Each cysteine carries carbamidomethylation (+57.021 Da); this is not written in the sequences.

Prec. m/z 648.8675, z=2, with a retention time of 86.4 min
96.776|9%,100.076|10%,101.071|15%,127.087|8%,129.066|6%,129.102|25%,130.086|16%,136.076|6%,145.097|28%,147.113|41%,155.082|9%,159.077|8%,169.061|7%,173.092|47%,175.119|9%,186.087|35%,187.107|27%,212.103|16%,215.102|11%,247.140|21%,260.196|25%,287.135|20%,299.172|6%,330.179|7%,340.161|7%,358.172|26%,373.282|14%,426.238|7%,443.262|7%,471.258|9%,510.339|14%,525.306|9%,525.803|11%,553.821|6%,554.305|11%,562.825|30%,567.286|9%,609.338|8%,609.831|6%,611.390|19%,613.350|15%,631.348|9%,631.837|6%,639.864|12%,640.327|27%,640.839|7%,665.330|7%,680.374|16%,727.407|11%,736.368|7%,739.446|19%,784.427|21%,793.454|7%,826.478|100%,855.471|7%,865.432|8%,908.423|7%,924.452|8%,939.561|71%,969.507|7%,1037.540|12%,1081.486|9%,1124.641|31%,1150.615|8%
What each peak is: 147.113 -> y1 +K; 260.196 -> y2 +L; 373.282 -> y3 +L; 510.339 -> y4 +H; 611.390 -> y5 +T; 739.446 -> y6 +Q; 826.478 -> y7 +S; 939.561 -> y8 +L; 1124.641 -> y10 +GQ; 562.825 -> y10(2+); 613.350 -> y11(2+) +T; 173.092 -> b2 +AT; 358.172 -> b4 +GQ; 471.258 -> b5 +L; 924.452 -> b9; 1037.540 -> b10 +L; 1150.615 -> b11 +L; 129.102 -> y1-18; 130.086 -> y1-17; 525.306 -> y9-18(2+); 525.803 -> y9-17(2+); 553.821 -> y10-18(2+); 155.082 -> b2-18; 212.103 -> b3-18; 340.161 -> b4-18; 145.097 -> a2; 330.179 -> a4; 443.262 -> a5; 639.864 -> p-18(2+); 159.077 -> internal TG; 186.087 -> internal GQ; 287.135 -> internal TGQ; 299.172 -> internal GQL; 101.071 -> immonium Q
Peptide: ATGQLSQTHLLK
Estimated confidence: 99%
Modifications: none | Calculated monoisotopic mass: 1295.7197 Da | Error: +0.5 ppm | Share of listed intensity explained: 70% | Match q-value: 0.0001 | Measured neutral mass: 1295.720 Da | Stretches of unproven order: G3-Q4

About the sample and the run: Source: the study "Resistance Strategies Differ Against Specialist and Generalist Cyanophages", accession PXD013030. Sample conditions: organism: Synechococcus; treatment: cyanophage infection. Enzymatic digestion was performed using trypsin. Tandem mass spectra were obtained on Q Exactive by means of HCD fragmentation.